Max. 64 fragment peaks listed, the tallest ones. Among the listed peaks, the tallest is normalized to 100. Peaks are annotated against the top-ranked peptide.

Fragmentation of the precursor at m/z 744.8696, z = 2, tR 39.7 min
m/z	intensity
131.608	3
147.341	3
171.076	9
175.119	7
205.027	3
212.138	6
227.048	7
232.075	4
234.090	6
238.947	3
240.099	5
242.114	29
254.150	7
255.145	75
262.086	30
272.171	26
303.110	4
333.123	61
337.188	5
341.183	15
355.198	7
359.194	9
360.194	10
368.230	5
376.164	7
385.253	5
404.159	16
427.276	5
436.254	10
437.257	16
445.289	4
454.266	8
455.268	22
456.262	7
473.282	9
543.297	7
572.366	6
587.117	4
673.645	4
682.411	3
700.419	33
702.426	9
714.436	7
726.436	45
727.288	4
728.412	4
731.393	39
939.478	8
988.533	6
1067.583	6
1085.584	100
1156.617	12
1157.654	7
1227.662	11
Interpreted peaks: {"y7": 731.39, "y10 +GTV": 988.53, "y11 +P": 1085.58, "y11 2+": 543.30, "y12 +A": 1156.62, "y13 +A": 1227.66, "b2 +TC(+57.02)": 262.09, "b3 +A": 333.12, "b4 +A": 404.16, "y11-H2O": 1067.58, "a2": 234.09, "a4": 376.16, "int. C(+57.02)AA": 303.11, "int. PGTV": 355.20}
Sequence: TC(+57.02)AAPGTVPTLTGDK [highly likely, 90%]
Modified residues: carbamidomethylation on C2
Molecular formula: C62H105N17O23S
Precursor mass error: -2.9 ppm
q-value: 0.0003
Source protein: DNA, SC003 (AO090003000833, Q2UKF1)
Residues: 61-75
Protein's organism: Aspergillus oryzae
Observed mass: 1487.725 Da

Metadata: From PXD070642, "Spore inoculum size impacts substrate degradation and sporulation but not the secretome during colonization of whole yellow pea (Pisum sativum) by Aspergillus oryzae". The study covers Lathyrus oleraceus and Aspergillus oryzae RIB40. Sample conditions: material: aqueous extract of colonized pea; time: 7 days; medium: whole yellow pea (solid-state fermentation). The enzyme used for digestion was trypsin. Acquisition was done on Orbitrap Exploris 480.